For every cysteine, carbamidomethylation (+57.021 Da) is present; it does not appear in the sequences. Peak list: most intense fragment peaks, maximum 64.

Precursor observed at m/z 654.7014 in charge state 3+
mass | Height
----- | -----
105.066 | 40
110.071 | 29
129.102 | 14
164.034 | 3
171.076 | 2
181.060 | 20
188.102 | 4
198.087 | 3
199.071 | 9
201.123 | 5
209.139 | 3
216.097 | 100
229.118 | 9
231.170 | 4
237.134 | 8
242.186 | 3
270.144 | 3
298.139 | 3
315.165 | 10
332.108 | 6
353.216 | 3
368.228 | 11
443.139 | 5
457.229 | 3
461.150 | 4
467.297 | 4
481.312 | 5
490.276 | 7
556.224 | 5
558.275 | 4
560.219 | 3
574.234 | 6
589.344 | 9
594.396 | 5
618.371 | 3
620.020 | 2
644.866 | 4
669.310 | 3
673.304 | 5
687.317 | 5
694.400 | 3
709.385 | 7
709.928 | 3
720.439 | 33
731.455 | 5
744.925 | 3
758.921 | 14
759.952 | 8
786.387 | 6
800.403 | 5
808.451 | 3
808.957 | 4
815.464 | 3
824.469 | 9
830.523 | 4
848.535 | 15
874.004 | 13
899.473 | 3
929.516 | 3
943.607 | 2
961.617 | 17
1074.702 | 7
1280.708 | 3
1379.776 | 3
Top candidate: SQVETDDLILKPGVVHVI, 99%
Formula: C88H148N22O28
Theoretical neutral mass: 1961.0833 Da
Matched intensity: 65%
Bond coverage: 11 of 17
Source protein: Aquaporin-4 (AQP4, P55087)
Protein positions: 285-302
Measured neutral mass: 1961.082 Da
Peak labels:
* 110.07 = imm H
* 188.10 = a2
* 198.09 = b2-18
* 199.07 = b2-17
* 201.12 = int(VE-28)
* 209.14 = int(VH-28)
* 216.10 = b2
* 229.12 = int(VE)
* 231.17 = y2
* 237.13 = int(VH)
* 242.19 = int(LK)
* 298.14 = b3-17
* 315.17 = b3
* 332.11 = int(TDD)
* 353.22 = int(PGVV)
* 368.23 = y3
* 457.23 = int(DDLI)
* 461.15 = int(ETDD)
* 467.30 = y4
* 481.31 = y9^2
* 490.28 = int(PGVVH)
* 589.34 = int(PGVVHV)
* 594.40 = y11^2
* 720.44 = y7
* 759.95 = y14^2
* 815.46 = y15-18^2
* 824.47 = y15^2
* 848.54 = y8
* 874.00 = y16^2
* 929.52 = y17-17^2
* 961.62 = y9
* 1074.70 = y10

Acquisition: Species of origin: Homo sapiens. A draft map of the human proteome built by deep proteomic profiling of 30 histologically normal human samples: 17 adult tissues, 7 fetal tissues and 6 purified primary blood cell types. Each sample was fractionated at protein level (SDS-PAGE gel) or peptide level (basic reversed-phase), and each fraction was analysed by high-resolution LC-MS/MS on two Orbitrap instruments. Sample details: clinical group: histologically normal; time: adult; material: lung; extract: SDS-PAGE gel protein fractionation; method: gel fractionation, LTQ Orbitrap Velos; fraction: 04. Frag. method: HCD.